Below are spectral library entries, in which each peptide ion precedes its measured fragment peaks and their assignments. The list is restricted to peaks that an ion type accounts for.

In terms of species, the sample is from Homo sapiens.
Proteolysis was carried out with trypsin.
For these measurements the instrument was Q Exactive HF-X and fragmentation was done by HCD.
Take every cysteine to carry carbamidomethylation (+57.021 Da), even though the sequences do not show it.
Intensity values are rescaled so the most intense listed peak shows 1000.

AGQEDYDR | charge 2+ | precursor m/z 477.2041
882.3630 [251] "y7"
865.3356 [105] "y7-NH3"
825.3453 [152] "y6"
808.3234 [264] "y6-NH3"
697.2834 [1000] "y5"
679.2719 [165] "y5-H2O"
568.2399 [688] "y4"
453.2114 [646] "y3"
436.1889 [54] "y3-NH3"
433.1714 [210] "y7-NH3++"
404.1689 [593] "y6-H2O++"
315.1347 [32] "GQE internal"
290.1471 [378] "y2"
279.0989 [32] "DY internal"
273.1209 [69] "y2-NH3"
258.1085 [53] "QE internal"
257.1250 [173] "b3"
245.0791 [40] "ED internal"
240.0994 [58] "b3-NH3"
229.1305 [68] "a3"
186.0884 [371] "GQ internal"
175.1202 [567] "y1"
158.0934 [43] "y1-NH3"
136.0765 [222] "Imm-Y"
129.0669 [556] "b2"
101.0720 [738] "a2"
Match probability: 0.99

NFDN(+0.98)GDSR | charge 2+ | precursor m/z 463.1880
811.3258 [56] "y7"
664.2581 [715] "y6"
647.2345 [33] "y6-NH3"
646.2465 [62] "y6-H2O"
549.2303 [370] "y5"
434.2023 [348] "y4"
377.1794 [41] "y3"
263.1030 [46] "FD internal"
262.1521 [1000] "y2"
262.1202 [117] "b2"
245.1230 [54] "y2-NH3"
245.0931 [108] "b2-NH3"
234.1247 [858] "a2"
175.1193 [91] "y1"
158.0929 [28] "y1-NH3"
120.0817 [635] "Imm-F"
Match probability: 0.99

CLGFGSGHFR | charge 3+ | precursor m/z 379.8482
660.3280 [1000] "y6"
643.3049 [82] "y6-NH3"
642.3179 [75] "y6-H2O"
603.3068 [145] "y5"
516.2679 [190] "y4"
432.7122 [100] "y8++"
404.2008 [115] "y7++"
330.6653 [257] "y6++"
322.1884 [160] "y2"
321.6593 [63] "y6-H2O++"
302.1539 [163] "y5++"
274.1240 [75] "b2"
262.1196 [93] "GFG internal"
258.6384 [102] "y4++"
246.1284 [976] "a2"
230.1270 [131] "y3++"
205.0985 [187] "GF internal"
177.1034 [839] "GF-CO internal"
175.1204 [344] "y1"
133.0442 [350] "a1"
120.0817 [772] "Imm-F"
110.0724 [93] "Imm-H"
Match probability: 0.99